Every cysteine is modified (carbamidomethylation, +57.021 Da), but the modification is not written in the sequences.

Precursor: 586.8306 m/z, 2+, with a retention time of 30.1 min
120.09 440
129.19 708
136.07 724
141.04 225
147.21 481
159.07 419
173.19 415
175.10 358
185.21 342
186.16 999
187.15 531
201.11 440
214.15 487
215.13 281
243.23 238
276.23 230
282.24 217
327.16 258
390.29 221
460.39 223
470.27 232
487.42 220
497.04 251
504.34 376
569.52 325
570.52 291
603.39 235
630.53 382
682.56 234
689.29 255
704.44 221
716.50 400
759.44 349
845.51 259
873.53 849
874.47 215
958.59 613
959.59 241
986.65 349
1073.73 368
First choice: VSINEGIELAK (prob. 99%)
Monoisotopic mass: 1171.6449 Da | Precursor mass error: +1.5 ppm | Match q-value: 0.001 | Neutral mass: 1171.647 Da | Stretches of unproven order: G6-I7, E8-A10
Annotation:
  129.19 y1-H2O
  147.21 y1
  159.07 a2
  282.24 b3-H2O
  460.39 y4
  630.53 y6
  759.44 y7
  873.53 y8
  874.47 y8 iso1
  986.65 y9
  1073.73 y10

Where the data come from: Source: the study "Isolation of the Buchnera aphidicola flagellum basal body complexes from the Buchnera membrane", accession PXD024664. Sample origin: Buchnera aphidicola str. APS (Acyrthosiphon pisum). Experimental condition: strain: APS (symbiont of Acyrthosiphon pisum); material: Buchnera cells isolated from pea aphids; host: Acyrthosiphon pisum line LSR1, 4th instar. Cleavage enzyme: trypsin. MS/MS acquired on Orbitrap Fusion. Fragment masses are of low resolution, good to about 0.5 m/z.